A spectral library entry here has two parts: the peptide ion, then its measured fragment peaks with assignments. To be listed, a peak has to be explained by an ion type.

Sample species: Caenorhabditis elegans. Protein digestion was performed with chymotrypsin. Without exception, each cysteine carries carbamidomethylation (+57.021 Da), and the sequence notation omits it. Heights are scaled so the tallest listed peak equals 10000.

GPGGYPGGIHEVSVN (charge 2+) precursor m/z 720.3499
[127.09, 2280] = a2
[133.06, 1978] = y1
[136.08, 1385] = immonium Y
[155.08, 2739] = b2
[212.10, 2922] = b3
[269.12, 3420] = b4
[366.18, 1055] = internal HEV
[404.19, 10000] = a5
[414.18, 1647] = b5-H2O
[432.19, 3435] = b5
[447.22, 793] = b10++
[462.25, 2517] = internal PGGIH
[511.74, 1095] = b11++
[591.29, 5586] = internal PGGIHE
[684.33, 1254] = y6
[990.50, 823] = y10-H2O
[991.49, 1744] = y10-NH3
[1008.51, 4563] = y10
[1022.47, 900] = b11
Confidence: 0.99

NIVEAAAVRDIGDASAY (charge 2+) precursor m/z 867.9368
[159.08, 751] = internal AS
[182.08, 2109] = y1
[200.14, 10000] = a2
[228.13, 5898] = b2
[253.12, 1035] = y2
[300.16, 822] = internal VEA
[327.20, 2258] = b3
[456.25, 657] = b4
[527.28, 478] = b5
[598.32, 530] = b6
[924.53, 518] = b9
[967.45, 1431] = y9
[1039.56, 3213] = b10
[1066.52, 1492] = y10
[1124.65, 1116] = a11
[1137.56, 2211] = y11
[1152.64, 869] = b11
[1208.59, 2639] = y12
[1279.63, 2991] = y13
[1324.69, 3264] = b13
[1390.66, 739] = y14-H2O
[1395.73, 780] = b14
[1408.67, 4365] = y14
[1507.74, 3513] = y15
Confidence: 0.99